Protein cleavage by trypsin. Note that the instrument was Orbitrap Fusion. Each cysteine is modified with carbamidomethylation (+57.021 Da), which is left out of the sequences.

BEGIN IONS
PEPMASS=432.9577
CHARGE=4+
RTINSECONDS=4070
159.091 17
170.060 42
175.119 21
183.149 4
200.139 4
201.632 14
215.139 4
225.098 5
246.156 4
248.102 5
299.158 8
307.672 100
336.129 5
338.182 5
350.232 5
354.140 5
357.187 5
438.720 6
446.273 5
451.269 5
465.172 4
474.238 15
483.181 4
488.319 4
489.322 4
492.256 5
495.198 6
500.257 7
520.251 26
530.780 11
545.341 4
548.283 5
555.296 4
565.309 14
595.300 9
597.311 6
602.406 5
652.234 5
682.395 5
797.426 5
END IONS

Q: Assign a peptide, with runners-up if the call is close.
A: WESHEIAFDPDRAR
Confidence: 99%

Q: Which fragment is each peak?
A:
  159.091 immonium W
  175.119 y1
  201.632 y3++
  225.098 internal SH
  246.156 y2
  299.158 y5-NH3++
  307.672 y5++
  336.129 internal ESH-H2O
  354.140 internal ESH
  438.720 y7++
  474.238 y8++
  483.181 internal ESHE
  500.257 y4-NH3
  530.780 y9++
  595.300 y10++
  597.311 y5-NH3
Looks chimeric with: AREYPLNLYR, 3+, precursor 432.24. Ions: y2 338.182, b3 357.187, y3 451.269, b4 520.251, y4 565.309